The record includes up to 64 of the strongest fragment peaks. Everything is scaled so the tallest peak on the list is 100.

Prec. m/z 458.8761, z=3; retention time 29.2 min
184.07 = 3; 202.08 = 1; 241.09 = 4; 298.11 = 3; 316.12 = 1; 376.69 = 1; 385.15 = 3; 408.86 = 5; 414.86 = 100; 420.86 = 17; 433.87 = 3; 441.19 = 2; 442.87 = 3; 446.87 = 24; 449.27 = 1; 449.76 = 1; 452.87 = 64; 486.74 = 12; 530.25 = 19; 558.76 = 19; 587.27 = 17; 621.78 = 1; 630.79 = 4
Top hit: GGSGGSGGYGGRSRY
Confidence in the match: highly likely, 90%
Modifications: none | Theoretical neutral mass: 1373.6072 Da | Error: -0.6 ppm | Intensity explained: 55% | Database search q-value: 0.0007 | Taxon: Homo sapiens
Fragment matches: p-H2O+++ 452.87 | y10++ 530.25 | y11++ 558.76 | y12++ 587.27 | y13+++ 420.86 | y9++ 486.74 | y13++ 630.79 | b4-H2O 241.09 | b5-H2O 298.11 | b3-H2O 184.07 | b6-H2O 385.15 | b3 202.08 | y13-H2O++ 621.78 | b5 316.12

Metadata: Species sampled: Homo sapiens. The sample: material: peripheral blood mononuclear cells; clinical group: acute myeloid leukemia; extract: HLA-bound peptides (immunoprecipitation). Was there a digestion step? No, the peptides were measured without protease treatment. Fragmented using CID.